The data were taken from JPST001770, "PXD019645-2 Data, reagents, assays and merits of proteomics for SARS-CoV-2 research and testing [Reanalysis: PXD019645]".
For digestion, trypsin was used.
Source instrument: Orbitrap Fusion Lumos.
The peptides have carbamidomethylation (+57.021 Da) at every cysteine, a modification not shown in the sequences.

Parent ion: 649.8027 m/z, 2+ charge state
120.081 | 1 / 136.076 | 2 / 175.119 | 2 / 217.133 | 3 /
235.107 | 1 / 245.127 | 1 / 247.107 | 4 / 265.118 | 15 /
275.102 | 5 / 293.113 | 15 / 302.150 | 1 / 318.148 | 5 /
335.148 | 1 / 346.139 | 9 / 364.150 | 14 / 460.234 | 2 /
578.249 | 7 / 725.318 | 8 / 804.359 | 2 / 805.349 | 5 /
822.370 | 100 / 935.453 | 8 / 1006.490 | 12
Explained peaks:
| m/z | ion |
|---|---|
| 175.12 | y1 |
| 335.15 | y2 |
| 578.25 | y4 |
| 725.32 | y5 |
| 822.37 | y6 |
| 935.45 | y7 |
| 1006.49 | y8 |
| 293.11 | b2 |
| 364.15 | b3 |
| 805.35 | y6-NH3 |
| 275.10 | b2-H2O |
| 346.14 | b3-H2O |
| 265.12 | a2 |
| 217.13 | internal PF-CO |
| 235.11 | internal YA |
| 245.13 | internal PF |
| 302.15 | internal PFG |
| 120.08 | imm. F |
| 136.08 | imm. Y |
Proposed sequence: EYALPFGWCR [99%]
PTMs: only the fixed ones
Chemical formula: C61H83N15O15S
Cleavages seen: 7 of 9
Observed mass: 1297.591 Da
Stretches of unproven order: E1-Y2, G7-W8